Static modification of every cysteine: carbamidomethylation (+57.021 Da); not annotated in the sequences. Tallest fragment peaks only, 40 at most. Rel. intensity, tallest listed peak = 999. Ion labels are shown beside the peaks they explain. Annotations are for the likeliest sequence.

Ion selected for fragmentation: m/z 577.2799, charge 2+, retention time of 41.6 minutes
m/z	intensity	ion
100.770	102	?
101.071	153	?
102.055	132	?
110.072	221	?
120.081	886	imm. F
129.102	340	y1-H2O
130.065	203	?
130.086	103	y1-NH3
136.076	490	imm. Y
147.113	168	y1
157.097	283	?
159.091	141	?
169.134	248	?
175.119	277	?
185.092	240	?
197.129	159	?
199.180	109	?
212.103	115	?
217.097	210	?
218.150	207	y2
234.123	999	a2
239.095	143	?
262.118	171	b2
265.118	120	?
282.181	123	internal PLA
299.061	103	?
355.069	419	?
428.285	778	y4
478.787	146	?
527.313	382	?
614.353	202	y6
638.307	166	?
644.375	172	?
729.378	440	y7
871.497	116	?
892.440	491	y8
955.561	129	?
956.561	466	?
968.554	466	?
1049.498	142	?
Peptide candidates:
- NFYDADPLAK - 0.99
Formula: C53H76N12O17
Monoisotopic mass: 1152.5451 Da
Intensity explained: 49%
Taxon: Mycobacterium tuberculosis

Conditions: Species in the dataset: Homo sapiens and Mycobacterium tuberculosis H37Rv. The sample: material: exhaled breath condensate; extract: total protein, trypsin digest. enzyme=trypsin. Instrument of acquisition: Q Exactive HF-X.